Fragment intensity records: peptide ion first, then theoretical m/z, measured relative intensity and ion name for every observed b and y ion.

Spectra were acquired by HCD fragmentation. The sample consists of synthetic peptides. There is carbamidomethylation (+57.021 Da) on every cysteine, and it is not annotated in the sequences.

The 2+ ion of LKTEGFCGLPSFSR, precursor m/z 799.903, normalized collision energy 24
175.119:6 y_1
242.186:50 b_2
262.151:10 y_2
343.234:13 b_3
409.219:2 y_3
472.277:22 b_4
496.251:3 y_4
529.298:6 b_5
593.304:100 y_5
676.366:16 b_6
679.314:19 y_12^2+
706.388:7 y_6
743.361:38 y_13^2+
763.410:37 y_7
836.397:12 b_7
893.419:6 b_8
923.440:46 y_8
1006.503:59 b_9
1070.509:18 y_9
1127.530:56 y_10
1190.587:1 b_11
1256.573:26 y_11
1337.656:6 b_12
1357.620:74 y_12

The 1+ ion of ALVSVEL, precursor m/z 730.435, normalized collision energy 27
132.102:39 y_1
185.128:33 b_2
261.145:31 y_2
284.197:49 b_3
360.213:22 y_3
371.229:80 b_4
447.245:43 y_4
470.297:63 b_5
546.313:37 y_5
599.340:100 b_6

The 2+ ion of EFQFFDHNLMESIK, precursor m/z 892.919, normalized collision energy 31
147.113:100 y_1
260.197:40 y_2
277.118:35 b_2
347.229:76 y_3
405.177:78 b_3
476.271:38 y_4
486.253:12 y_8^2+
543.766:9 y_9^2+
552.245:24 b_4
589.767:7 b_9^2+
607.312:41 y_5
617.300:20 y_10^2+
690.834:38 y_11^2+
699.314:4 b_5
719.808:2 b_11^2+
720.396:28 y_6
754.864:20 y_12^2+
814.341:4 b_6
828.398:18 y_13^2+
834.439:55 y_7
951.400:17 b_7
971.498:78 y_8
1065.443:26 b_8
1086.525:74 y_9
1178.526:29 b_9
1233.593:83 y_10
1309.567:16 b_10
1380.662:62 y_11
1438.610:16 b_11
1525.642:12 b_12
1638.726:2 b_13

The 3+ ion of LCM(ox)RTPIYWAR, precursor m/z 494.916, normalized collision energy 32
175.119:22 y_1
246.156:11 y_2
274.122:9 b_2
289.133:3 b_4^2+
298.153:4 y_4^2+
339.657:16 b_5^2+
388.183:16 b_6^2+
403.221:4 y_6^2+
432.235:42 y_3
444.725:3 b_7^2+
531.796:9 y_8^2+
577.258:4 b_4
595.299:100 y_4
605.313:47 y_9^2+
678.306:14 b_5
685.329:63 y_10^2+
708.383:14 y_5
775.359:4 b_6
805.436:23 y_6
888.443:8 b_7
906.483:4 y_7
1051.506:1 b_8

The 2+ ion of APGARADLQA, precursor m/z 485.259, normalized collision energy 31
169.097:20 b_2
218.114:10 y_2
226.119:5 b_3
320.164:15 b_7^2+
376.706:19 b_8^2+
440.735:14 b_9^2+
449.741:35 y_9^2+
453.257:6 b_5
524.294:2 b_6
639.321:78 b_7
673.363:3 y_6
744.400:5 y_7
752.405:100 b_8
801.421:80 y_8
880.464:12 b_9
898.474:19 y_9

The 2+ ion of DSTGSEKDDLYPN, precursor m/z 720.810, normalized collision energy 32
133.061:4 y_1
230.114:100 y_2
393.177:4 y_3
705.305:1 b_7
820.332:2 b_8
935.359:4 b_9
1048.443:4 b_10
1211.506:5 b_11

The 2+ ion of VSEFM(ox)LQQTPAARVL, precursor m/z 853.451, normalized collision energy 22
187.108:2 b_2
316.150:5 b_3
458.309:12 y_4
463.219:6 b_4
529.346:3 y_5
610.254:14 b_5
622.345:2 y_11^2+
626.398:100 y_6
695.879:16 y_12^2+
723.338:16 b_6
727.446:43 y_7
760.401:8 y_13^2+
803.917:6 y_14^2+
851.397:20 b_7
855.505:31 y_8
979.455:20 b_8
983.563:27 y_9
1080.503:33 b_9
1096.647:19 y_10
1243.683:8 y_11
1248.593:3 b_11
1390.751:3 y_12

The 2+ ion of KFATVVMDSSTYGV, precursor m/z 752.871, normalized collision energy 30
118.086:27 y_1
175.108:96 y_2
276.171:6 b_2
338.171:95 y_3
347.208:13 b_3
389.220:5 b_7^2+
439.219:12 y_4
446.733:19 b_8^2+
448.255:18 b_4
490.250:31 b_9^2+
547.324:61 b_5
646.392:100 b_6
777.433:44 b_7
859.350:6 y_8
892.460:55 b_8
979.492:45 b_9
1066.524:35 b_10
1167.571:99 b_11
1330.635:21 b_12
1387.656:10 b_13

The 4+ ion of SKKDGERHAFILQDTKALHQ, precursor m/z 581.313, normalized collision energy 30
147.076:100 y_1
216.134:42 b_2
284.135:35 y_2
298.679:12 y_5^2+
349.203:85 y_6^2+
386.200:4 b_10^3+
397.219:12 y_3
401.214:8 b_7^2+
406.717:8 y_7^2+
423.895:4 b_11^3+
459.256:12 b_4
461.589:8 b_12^3+
468.257:42 y_4
469.744:4 b_8^2+
470.746:8 y_8^2+
504.276:4 b_13^3+
505.262:19 b_9^2+
527.288:8 y_9^2+
542.618:8 b_14^3+
576.301:12 b_15^3+
578.797:62 b_10^2+
596.352:19 y_5
621.999:19 y_16^3+
635.339:92 b_11^2+
642.678:8 b_17^3+
657.364:8 y_11^2+
660.341:42 y_17^3+
680.373:8 b_18^3+
691.881:54 b_12^2+
692.883:19 y_12^2+
703.040:88 y_18^3+
726.059:46 b_19^3+
755.910:15 b_13^2+
812.426:31 y_7
813.423:81 b_14^2+
863.947:8 b_15^2+
940.485:15 y_8
1053.569:8 y_9

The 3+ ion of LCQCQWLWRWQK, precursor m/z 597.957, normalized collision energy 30
147.113:16 y_1
274.122:34 b_2
275.171:5 y_2
458.761:3 y_6^2+
461.251:8 y_3
551.801:8 y_7^2+
615.830:5 y_8^2+
617.352:17 y_4
690.270:5 b_5
695.846:31 y_9^2+
759.875:74 y_10^2+
803.431:33 y_5
839.890:100 y_11^2+
876.349:3 b_6
916.515:20 y_6
1102.594:11 y_7
1230.653:7 y_8